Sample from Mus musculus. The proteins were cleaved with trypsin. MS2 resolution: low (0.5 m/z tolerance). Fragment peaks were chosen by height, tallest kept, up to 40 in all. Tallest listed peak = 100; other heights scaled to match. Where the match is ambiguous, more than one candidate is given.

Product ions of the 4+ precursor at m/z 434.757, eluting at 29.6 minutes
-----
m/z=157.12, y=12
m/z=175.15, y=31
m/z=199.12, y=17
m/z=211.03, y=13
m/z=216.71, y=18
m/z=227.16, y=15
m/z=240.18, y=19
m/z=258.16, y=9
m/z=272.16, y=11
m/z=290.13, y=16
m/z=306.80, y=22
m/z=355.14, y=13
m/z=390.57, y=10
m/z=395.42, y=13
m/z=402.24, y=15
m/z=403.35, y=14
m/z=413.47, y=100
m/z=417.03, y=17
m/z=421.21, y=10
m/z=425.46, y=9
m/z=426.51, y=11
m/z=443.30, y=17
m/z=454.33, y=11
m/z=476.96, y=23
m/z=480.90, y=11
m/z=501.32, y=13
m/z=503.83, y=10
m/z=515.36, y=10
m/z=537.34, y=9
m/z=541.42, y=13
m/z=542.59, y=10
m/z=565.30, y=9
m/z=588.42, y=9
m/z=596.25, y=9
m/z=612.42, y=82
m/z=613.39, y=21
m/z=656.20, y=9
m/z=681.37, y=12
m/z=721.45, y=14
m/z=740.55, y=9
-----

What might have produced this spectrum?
{"AKPEKVVDEKPLNIR": "almost certain"}

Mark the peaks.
{"y1-H2O": 157.12, "y1": 175.15, "y3": 402.24, "y12^3+": 480.90, "y4": 515.36, "b5-NH3": 537.34, "y5": 612.42, "y5 isotope": 613.39, "y11^2+": 656.20, "y6": 740.55}

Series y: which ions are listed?
y1, y3, y4, y5, y6, y11 and y12.